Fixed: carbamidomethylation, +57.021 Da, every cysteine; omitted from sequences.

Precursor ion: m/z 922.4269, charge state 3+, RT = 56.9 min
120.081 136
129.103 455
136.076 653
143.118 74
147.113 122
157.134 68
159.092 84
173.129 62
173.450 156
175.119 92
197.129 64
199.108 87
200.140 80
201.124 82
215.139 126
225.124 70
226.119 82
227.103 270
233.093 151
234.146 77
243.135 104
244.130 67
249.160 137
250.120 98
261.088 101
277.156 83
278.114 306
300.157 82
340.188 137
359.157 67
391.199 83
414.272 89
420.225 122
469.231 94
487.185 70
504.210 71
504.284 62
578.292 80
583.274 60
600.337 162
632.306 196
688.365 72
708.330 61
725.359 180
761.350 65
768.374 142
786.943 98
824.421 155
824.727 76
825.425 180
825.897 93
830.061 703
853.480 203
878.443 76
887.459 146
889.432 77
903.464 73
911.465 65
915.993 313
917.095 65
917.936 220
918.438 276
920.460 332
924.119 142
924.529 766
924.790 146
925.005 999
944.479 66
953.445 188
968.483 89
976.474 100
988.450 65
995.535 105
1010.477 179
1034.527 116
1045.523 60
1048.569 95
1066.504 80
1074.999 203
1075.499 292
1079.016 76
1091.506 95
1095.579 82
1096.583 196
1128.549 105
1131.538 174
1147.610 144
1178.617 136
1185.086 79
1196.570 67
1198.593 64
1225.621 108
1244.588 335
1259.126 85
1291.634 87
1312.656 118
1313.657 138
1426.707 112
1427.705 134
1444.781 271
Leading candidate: YNPELENAGQNPFSLDSKEPDWSK (prob. 99%)
Mods: none | Molecular formula: C122H177N31O43 | Mass error: -1.0 ppm | Intensity explained: 37% | Bonds covered: 13 of 23 | Measured neutral mass: 2764.259 Da | Order not fixed by the main ion series: Y1-N2, P3-E4, N7-A8, G9-N11, P12-L15, S17-K18, P20-D21
Peaks accounted for: imm(F) 120.081; y(1)-H2O 129.103; imm(Y) 136.076; y(1) 147.113; imm(W) 159.092; y(2) 234.146; a(2) 250.120; b(2)-NH3 261.088; b(2) 278.114; int(PEL) 340.188; y(3) 420.225; int(PELE) 469.231; b(4)-NH3 487.185; b(4) 504.210; int(PELEN) 583.274; y(5) 632.306; y(6) 761.350; y(13)²⁺ 768.374; y(22)³⁺ 830.061; y(16)²⁺ 917.936; y(16)²⁺ isotope 918.438; y(8) 976.474; y(18)²⁺ 1010.477; y(19)²⁺ 1074.999; y(19)²⁺ isotope 1075.499; y(9) 1091.506; y(20)²⁺ 1131.538; y(22)²⁺ 1244.588

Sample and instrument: The digestion used trypsin. The peptide ions were fragmented by HCD; the mass spectrometer was Orbitrap Fusion Lumos.